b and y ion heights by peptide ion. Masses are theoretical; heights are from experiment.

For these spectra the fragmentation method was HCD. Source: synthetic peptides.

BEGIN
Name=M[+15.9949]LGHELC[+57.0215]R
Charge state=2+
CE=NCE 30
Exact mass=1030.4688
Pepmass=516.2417
# m/z  Abund  ion
175.119  0.17  y1
261.127  0.22  b2
318.148  0.08  b3
335.150  0.12  y2
357.671  0.34  y5++
386.182  0.50  y6++
442.724  0.19  y7++
448.234  0.28  y3
455.207  0.09  b4
577.276  0.50  y4
584.250  0.04  b5
697.334  0.05  b6
714.335  0.34  y5
771.357  1.00  y6
857.364  0.03  b7
884.441  0.13  y7
END

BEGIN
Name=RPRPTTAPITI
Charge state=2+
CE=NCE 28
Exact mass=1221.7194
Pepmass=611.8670
# m/z  Abund  ion
132.102  0.15  y1
233.150  0.86  y2
254.161  0.19  b2
390.727  0.19  b7++
410.262  0.18  b3
439.254  0.35  b8++
443.286  0.29  y4
495.796  0.85  b9++
533.816  0.04  y10++
546.320  1.00  b10++
780.448  0.21  b7
813.472  0.09  y8
969.573  0.16  y9
1066.625  0.24  y10
END

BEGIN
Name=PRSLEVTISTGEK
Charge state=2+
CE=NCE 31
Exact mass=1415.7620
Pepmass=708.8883
# m/z  Abund  ion
147.113  1.00  y1
333.177  0.51  y3
434.225  0.61  y4
521.257  0.78  y5
583.320  0.45  b5
682.388  0.42  b6
783.436  0.38  b7
896.520  0.59  b8
963.499  0.17  y9
983.552  0.39  b9
1141.621  0.41  b11
1270.664  0.70  b12
END

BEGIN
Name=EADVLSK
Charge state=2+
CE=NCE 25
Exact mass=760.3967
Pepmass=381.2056
# m/z  Abund  ion
147.113  0.24  y1
201.087  0.02  b2
223.652  0.01  y4++
234.145  0.83  y2
281.166  0.02  y5++
316.684  0.03  y6++
347.229  1.00  y3
446.297  0.23  y4
561.324  0.46  y5
632.361  0.06  y6
END

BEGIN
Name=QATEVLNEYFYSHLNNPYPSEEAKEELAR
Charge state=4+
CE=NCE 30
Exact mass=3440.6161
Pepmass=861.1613
# m/z  Abund  ion
175.119  0.09  y1
200.103  0.14  b2
301.151  0.04  b3
359.240  0.04  y3
373.214  0.03  y6++
408.732  0.04  y7++
430.193  0.05  b4
473.254  0.02  y8++
488.283  0.08  y4
529.262  0.05  b5
537.775  0.02  y9++
581.291  0.04  y10++
617.325  0.15  y5
629.817  0.49  y11++
666.329  0.03  y17+++
711.349  0.03  y12++
745.420  0.11  y6
759.875  0.10  y13++
816.457  0.13  y7
816.897  0.03  y14++
848.404  0.02  b14++
873.918  0.04  y15++
930.460  0.05  y16++
945.500  0.12  y8
962.447  0.03  b16++
971.794  0.02  y24+++
998.990  0.04  y17++
1042.506  0.09  y18++
1074.543  0.07  y9
1092.505  0.02  b18++
1124.037  0.06  y19++
1161.575  0.14  y10
1197.572  0.04  y20++
1258.627  1.00  y11
1279.103  0.04  y21++
1343.625  0.04  y22++
1400.646  0.04  y23++
1421.691  0.04  y12
1518.743  0.07  y13
1632.786  0.02  y14
1746.829  0.03  y15
END

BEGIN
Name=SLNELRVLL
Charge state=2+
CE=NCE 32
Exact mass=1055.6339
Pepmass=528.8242
# m/z  Abund  ion
132.102  0.10  y1
201.123  0.20  b2
245.186  0.20  y2
315.166  0.03  b3
357.201  0.04  b6++
406.735  0.03  b7++
444.209  0.02  b4
500.355  0.11  y4
613.440  0.33  y5
713.394  0.12  b6
742.482  0.22  y6
812.462  0.20  b7
856.525  1.00  y7
925.547  0.06  b8
END

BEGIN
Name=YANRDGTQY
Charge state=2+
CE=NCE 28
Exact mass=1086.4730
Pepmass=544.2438
# m/z  Abund  ion
182.081  1.00  y1
235.108  0.29  b2
453.707  0.32  b8++
677.300  0.19  b6
778.348  0.56  b7
853.380  0.30  y7
906.406  0.52  b8
924.417  0.25  y8
END

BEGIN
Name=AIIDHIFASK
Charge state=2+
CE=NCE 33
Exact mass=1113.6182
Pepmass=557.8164
# m/z  Abund  ion
147.113  0.42  y1
185.128  0.59  b2
234.145  0.38  y2
298.213  0.03  b3
305.182  0.17  y3
351.700  0.28  y6++
409.214  0.24  y7++
413.239  0.02  b4
452.250  0.59  y4
465.756  0.61  y8++
522.298  0.30  y9++
550.298  0.28  b5
565.334  0.30  y5
663.382  0.21  b6
702.393  0.46  y6
810.451  0.17  b7
817.420  0.82  y7
881.488  0.11  b8
930.504  1.00  y8
END

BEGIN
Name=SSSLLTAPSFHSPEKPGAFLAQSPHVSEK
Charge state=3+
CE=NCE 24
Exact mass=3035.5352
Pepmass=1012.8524
# m/z  Abund  ion
147.113  0.04  y1
262.103  0.11  b3
363.187  0.13  y3
375.187  0.34  b4
462.256  0.09  y4
488.271  0.22  b5
589.319  0.13  b6
660.356  0.16  b7
696.367  0.13  y6
734.383  0.26  y14++
783.400  0.15  y7
785.399  0.06  b15++
798.431  0.07  y15++
911.458  0.25  y8
911.478  0.25  y17++
954.994  0.07  y18++
982.495  0.23  y9
1023.524  0.12  y19++
1095.579  0.09  y10
1128.568  0.09  b11
1189.100  1.00  y22++
1215.600  0.10  b12
1224.619  0.29  y23++
1275.143  0.39  y24++
1331.685  0.13  y25++
1467.759  0.18  y14
1569.791  0.06  b15
END

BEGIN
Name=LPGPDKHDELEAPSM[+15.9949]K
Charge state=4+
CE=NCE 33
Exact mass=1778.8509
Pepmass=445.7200
# m/z  Abund  ion
147.113  0.21  y1
211.144  0.15  b2
239.620  0.77  y4++
268.166  0.04  b3
275.139  0.06  y5++
294.148  0.13  y2
365.218  0.07  b4
381.180  0.35  y3
430.717  0.06  b8++
478.233  1.00  y4
480.245  0.09  b5
495.238  0.56  b9++
496.244  0.04  b14+++
518.237  0.03  y9++
549.270  0.17  y5
551.780  0.20  b10++
556.263  0.05  y15+++
616.301  0.26  b11++
651.820  0.05  b12++
678.313  0.04  y6
989.469  0.02  b9
END

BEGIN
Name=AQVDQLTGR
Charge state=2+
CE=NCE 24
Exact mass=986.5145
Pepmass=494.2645
# m/z  Abund  ion
175.119  0.10  y1
200.103  1.00  b2
232.140  0.08  y2
287.669  0.01  y5++
299.171  0.16  b3
333.188  0.16  y3
414.198  0.04  b4
446.272  0.14  y4
458.746  0.07  y8++
542.257  0.02  b5
574.331  0.19  y5
655.341  0.03  b6
689.358  0.71  y6
756.389  0.01  b7
END

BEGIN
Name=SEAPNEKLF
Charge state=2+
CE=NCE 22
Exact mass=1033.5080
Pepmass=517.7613
# m/z  Abund  ion
166.086  0.29  y1
217.082  0.77  b2
279.170  0.05  y2
288.119  0.53  b3
374.205  0.33  y6++
378.680  0.02  b7++
407.265  0.03  y3
409.724  0.51  y7++
435.222  0.07  b8++
474.245  0.01  y8++
536.308  0.02  y4
628.257  0.04  b6
650.351  0.04  y5
747.404  1.00  y6
756.352  0.09  b7
818.441  0.60  y7
869.436  0.32  b8
END

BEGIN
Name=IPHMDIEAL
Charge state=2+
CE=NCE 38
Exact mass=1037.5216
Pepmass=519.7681
# m/z  Abund  ion
132.102  1.00  y1
203.139  0.37  y2
211.144  0.04  b2
297.639  0.05  b5++
348.203  0.18  b3
479.243  0.06  b4
594.270  0.51  b5
707.354  0.20  b6
836.397  0.18  b7
907.434  0.05  b8
END

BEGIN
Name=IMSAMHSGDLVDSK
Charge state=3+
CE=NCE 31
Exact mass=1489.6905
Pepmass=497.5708
# m/z  Abund  ion
147.113  0.22  y1
234.145  0.67  y2
245.132  0.11  b2
349.172  0.26  y3
479.235  0.35  y9++
544.756  0.11  y10++
561.324  0.13  y5
580.274  0.09  y11++
623.790  1.00  y12++
689.310  0.77  y13++
733.373  0.16  y7
820.405  0.35  y8
930.381  0.05  b9
957.464  0.22  y9
1088.504  0.03  y10
END